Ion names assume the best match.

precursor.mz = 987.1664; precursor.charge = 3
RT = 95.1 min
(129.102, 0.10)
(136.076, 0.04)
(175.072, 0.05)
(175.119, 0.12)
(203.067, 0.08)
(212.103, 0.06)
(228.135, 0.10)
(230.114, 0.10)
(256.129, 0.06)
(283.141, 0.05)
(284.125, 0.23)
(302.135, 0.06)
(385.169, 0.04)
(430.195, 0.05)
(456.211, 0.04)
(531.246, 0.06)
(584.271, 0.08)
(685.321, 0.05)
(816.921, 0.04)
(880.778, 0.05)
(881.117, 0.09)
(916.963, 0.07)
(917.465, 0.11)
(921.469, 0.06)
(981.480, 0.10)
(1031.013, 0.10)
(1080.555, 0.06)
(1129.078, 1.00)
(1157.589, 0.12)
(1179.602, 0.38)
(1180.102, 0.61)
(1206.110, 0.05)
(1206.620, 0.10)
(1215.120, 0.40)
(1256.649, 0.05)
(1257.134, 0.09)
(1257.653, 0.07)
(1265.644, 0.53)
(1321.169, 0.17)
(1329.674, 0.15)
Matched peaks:
mz,ion
136.08,Imm-Y
175.07,a2
175.12,y1
203.07,b2
212.10,int(GPG)
228.14,int(VQ)
230.11,int(QT)
284.13,b3-H2O
302.14,b3
430.20,b4
531.25,b5
584.27,b6-H2O
685.32,b7-H2O
816.92,y14^2
916.96,y16^2
917.47,y16^2 iso1
981.48,y17^2
1031.01,y18^2
1080.56,y19^2
1129.08,y20^2
1179.60,y21^2
1180.10,y21^2 iso1
1206.11,y22-H2O^2
1206.62,y22-H2O^2 iso1
1215.12,y22^2
1256.65,y23-H2O^2
1257.13,y23-NH3^2
1265.64,y23^2
1321.17,y24-NH3^2
1329.67,y24^2
Call: DSVQTATPVVEAELEEQYSRGPGVLER [0.90]
Modifications: none; Molecular formula: C126H203N35O47; Theoretical neutral mass: 2958.4571 Da; Error: +6.9 ppm; Explained intensity: 88%; Bond coverage: 12 of 26; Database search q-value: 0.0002; From protein: GATOR complex protein MIOS isoform X1 (LOC113501837, A0A7E5WET2); Position in protein: 310-336; Order not shown by the fragments: D1-S2, A12-E13, L14-E26

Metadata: Derived from Trichoplusia ni. Sample details: strain: High Five cells; material: purified recombinant human UBR4/KCMF1/CALM1 complex with copurified insect proteins; extract: HisTrap affinity and size-exclusion purification. Proteins were proteolysed with Asp-N. Data were collected with HCD fragmentation on Orbitrap Exploris 480.